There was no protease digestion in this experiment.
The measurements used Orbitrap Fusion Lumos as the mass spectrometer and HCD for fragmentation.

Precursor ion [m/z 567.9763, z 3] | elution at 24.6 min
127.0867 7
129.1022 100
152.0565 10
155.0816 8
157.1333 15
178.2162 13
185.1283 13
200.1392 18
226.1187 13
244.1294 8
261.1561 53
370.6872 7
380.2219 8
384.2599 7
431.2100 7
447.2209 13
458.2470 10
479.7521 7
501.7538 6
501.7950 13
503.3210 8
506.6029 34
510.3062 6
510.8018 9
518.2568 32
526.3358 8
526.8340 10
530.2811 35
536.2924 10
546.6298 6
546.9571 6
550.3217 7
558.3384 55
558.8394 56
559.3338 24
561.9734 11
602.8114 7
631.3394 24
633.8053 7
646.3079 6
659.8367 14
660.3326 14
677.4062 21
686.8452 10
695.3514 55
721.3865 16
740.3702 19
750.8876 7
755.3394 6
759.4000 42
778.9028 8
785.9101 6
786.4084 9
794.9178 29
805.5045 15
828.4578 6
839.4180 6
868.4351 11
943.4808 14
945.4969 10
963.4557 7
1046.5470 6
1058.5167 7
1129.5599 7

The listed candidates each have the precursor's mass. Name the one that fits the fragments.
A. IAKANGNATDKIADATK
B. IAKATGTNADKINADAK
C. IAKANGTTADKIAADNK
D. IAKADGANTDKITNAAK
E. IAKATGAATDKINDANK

Answer: C

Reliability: 0.99
Fragment ions: y1-H2O 129.1022, y14(2+) 695.3514, y2 261.1561, y15(2+) 759.4000, y16(3+) 530.2811, y15(3+) 506.6029, y5 518.2568, y16(2+) 794.9178, y6 631.3394, internal-AK 200.1392, b15(2+) 721.3865, a2 157.1333, b10 943.4808, y13(2+) isotope 660.3326, y13(2+) 659.8367, b2 185.1283, y4 447.2209, parent-H2O(3+) 561.9734, b11(2+) 536.2924, y9 945.4969, y14-NH3(2+) 686.8452, y16-NH3(2+) 786.4084, y7(2+) 380.2219, y2-NH3 244.1294, y15-NH3(2+) 750.8876, b4 384.2599, y12(2+) 602.8114, y10 1046.5470, b9 828.4578, y16-H2O(2+) 785.9101